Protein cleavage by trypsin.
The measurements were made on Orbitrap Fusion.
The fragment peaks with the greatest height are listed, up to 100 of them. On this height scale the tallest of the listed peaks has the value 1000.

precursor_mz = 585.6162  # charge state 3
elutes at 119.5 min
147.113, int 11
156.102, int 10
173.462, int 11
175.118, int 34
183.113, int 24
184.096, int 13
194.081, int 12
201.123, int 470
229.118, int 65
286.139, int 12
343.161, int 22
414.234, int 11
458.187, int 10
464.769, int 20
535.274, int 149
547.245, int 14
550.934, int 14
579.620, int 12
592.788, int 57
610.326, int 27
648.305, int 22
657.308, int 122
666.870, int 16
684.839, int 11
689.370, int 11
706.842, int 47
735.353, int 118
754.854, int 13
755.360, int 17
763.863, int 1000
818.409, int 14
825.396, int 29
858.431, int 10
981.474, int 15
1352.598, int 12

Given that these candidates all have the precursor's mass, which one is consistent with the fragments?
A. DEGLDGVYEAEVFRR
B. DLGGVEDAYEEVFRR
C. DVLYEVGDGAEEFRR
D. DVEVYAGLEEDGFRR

The peptide is DLGGVEDAYEEVFRR (B). Series b and y, matched ions: 2 for A, 10 for B, 1 for C and 1 for D.

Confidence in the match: confident, 99%
Annotated peaks:
- y_1, 175.118
- a_2, 201.123
- b_2, 229.118
- b_3, 286.139
- b_4, 343.161
- y_8^2+, 535.274
- y_9^2+, 592.788
- y_10-18^2+, 648.305
- y_10^2+, 657.308
- y_5-17, 689.370
- y_11^2+, 706.842
- y_12^2+, 735.353
- y_13-18^2+, 754.854
- y_13-18^2+ isotope, 755.360
- y_13^2+, 763.863
- y_6-17, 818.409
- y_7-17, 981.474